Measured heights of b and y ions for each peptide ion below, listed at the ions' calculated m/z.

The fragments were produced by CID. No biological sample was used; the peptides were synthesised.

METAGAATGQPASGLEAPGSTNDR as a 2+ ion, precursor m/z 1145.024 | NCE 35
-----
505.237 = 20 (y4)
561.234 = 30 (b6)
592.269 = 20 (y5)
632.271 = 20 (b7)
649.290 = 20 (y6)
686.329 = 10 (y14++)
733.319 = 30 (b8)
746.343 = 859 (y7)
790.340 = 20 (b9)
817.380 = 340 (y8)
829.392 = 10 (y17++)
900.430 = 220 (y19++)
918.399 = 200 (b10)
928.940 = 60 (y20++)
946.422 = 160 (y9)
964.459 = 30 (y21++)
1014.983 = 60 (y22++)
1059.506 = 30 (y10)
1086.488 = 60 (b12)
1116.528 = 140 (y11)
1173.521 = 40 (b13)
1203.560 = 140 (y12)
1230.542 = 20 (b14)
1274.597 = 20 (y13)
1343.626 = 70 (b15)
1371.650 = 999 (y14)
1472.669 = 200 (b16)
1499.708 = 60 (y15)
1543.706 = 460 (b17)
1556.730 = 190 (y16)
1640.758 = 10 (b18)
1657.778 = 160 (y17)
1697.780 = 20 (b19)
1728.815 = 100 (y18)
1784.812 = 20 (b20)
1799.852 = 20 (y19)
1856.873 = 30 (y20)
1885.860 = 10 (b21)
-----

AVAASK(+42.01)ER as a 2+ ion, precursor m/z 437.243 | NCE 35
-----
171.113 = 320 (b2)
175.119 = 80 (y1)
242.150 = 210 (b3)
281.153 = 10 (y4++)
285.666 = 40 (b6++)
304.162 = 120 (y2)
313.187 = 200 (b4)
316.672 = 20 (y5++)
350.187 = 10 (b7++)
352.190 = 410 (y6++)
400.219 = 90 (b5)
401.725 = 150 (y7++)
474.267 = 140 (y3)
561.299 = 460 (y4)
570.325 = 100 (b6)
632.336 = 350 (y5)
699.367 = 60 (b7)
703.373 = 999 (y6)
-----

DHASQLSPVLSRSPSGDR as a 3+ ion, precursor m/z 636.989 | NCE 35
-----
253.093 = 180 (b2)
324.130 = 110 (b3)
411.162 = 20 (b4)
531.252 = 10 (y5)
539.221 = 40 (b5)
585.815 = 70 (y11++)
618.284 = 20 (y6)
629.331 = 140 (y12++)
652.305 = 40 (b6)
685.873 = 160 (y13++)
739.337 = 10 (b7)
749.902 = 160 (y14++)
793.418 = 370 (y15++)
828.937 = 999 (y16++)
867.924 = 50 (b17++)
-----

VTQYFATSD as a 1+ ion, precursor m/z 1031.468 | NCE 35
-----
322.124 = 10 (y3)
329.182 = 10 (b3)
393.162 = 31 (y4)
492.245 = 41 (b4)
540.230 = 143 (y5)
639.314 = 245 (b5)
703.293 = 112 (y6)
710.351 = 377 (b6)
811.398 = 459 (b7)
831.352 = 143 (y7)
898.430 = 999 (b8)
-----

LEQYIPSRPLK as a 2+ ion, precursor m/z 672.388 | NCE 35
-----
243.134 = 30 (b2)
357.250 = 20 (y3)
371.193 = 90 (b3)
405.763 = 30 (y7++)
513.351 = 10 (y4)
534.256 = 170 (b4)
542.793 = 120 (b9++)
551.324 = 150 (y9++)
600.383 = 20 (y5)
615.846 = 40 (y10++)
647.340 = 150 (b5)
697.436 = 999 (y6)
810.520 = 150 (y7)
973.583 = 110 (y8)
987.526 = 40 (b8)
1101.641 = 30 (y9)
1197.663 = 20 (b10)
-----

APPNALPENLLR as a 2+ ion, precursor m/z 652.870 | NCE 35
-----
380.193 = 50 (b4)
451.230 = 150 (b5)
515.330 = 30 (y4)
564.314 = 589 (b6)
568.825 = 599 (y10++)
617.351 = 899 (y11++)
644.373 = 410 (y5)
741.425 = 999 (y6)
790.409 = 10 (b8)
854.509 = 280 (y7)
925.547 = 90 (y8)
1039.589 = 50 (y9)
1130.620 = 30 (b11)
1136.642 = 609 (y10)
-----